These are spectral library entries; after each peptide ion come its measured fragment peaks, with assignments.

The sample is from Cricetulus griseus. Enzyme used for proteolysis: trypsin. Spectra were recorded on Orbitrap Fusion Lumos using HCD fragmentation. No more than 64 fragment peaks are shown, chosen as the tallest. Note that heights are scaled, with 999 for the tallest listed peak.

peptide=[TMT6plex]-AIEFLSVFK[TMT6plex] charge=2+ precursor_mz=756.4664
(120.0806 35) <imm F>
(123.7790 25)
(124.9833 21)
(146.4341 31)
(166.2735 32)
(174.1955 32)
(178.2559 108)
(178.2623 999)
(186.1832 28)
(221.4415 27)
(230.1702 373) <intact tag>
(250.3450 33)
(273.2126 92) <a1>
(301.2074 260) <b1>
(343.2549 40)
(376.2763 206) <y1>
(386.2971 84) <a2>
(414.2919 116) <b2>
(433.2971 58)
(469.8453 36)
(515.3389 60) <a3>
(523.3447 150) <y2>
(529.3570 33)
(543.3344 192) <b3>
(604.7675 36)
(610.1898 34)
(662.4082 53) <a4>
(690.4023 151) <b4>
(709.4438 131) <y4>
(803.4863 35) <b5>
(804.4886 88)
(818.9801 37)
(819.1152 35)
(823.3635 45)
(823.5339 42)
(873.5128 55)
(890.5175 88) <b6>
(922.5612 39)
(969.5939 38) <y6>
(970.6013 48)
(972.5824 52)
(1099.6444 97)
(1212.7179 57)
(1241.5242 46)
(1356.8021 57)
(1357.8104 59)
(1358.8064 67)
(1462.7253 56)
Estimated confidence: 0.99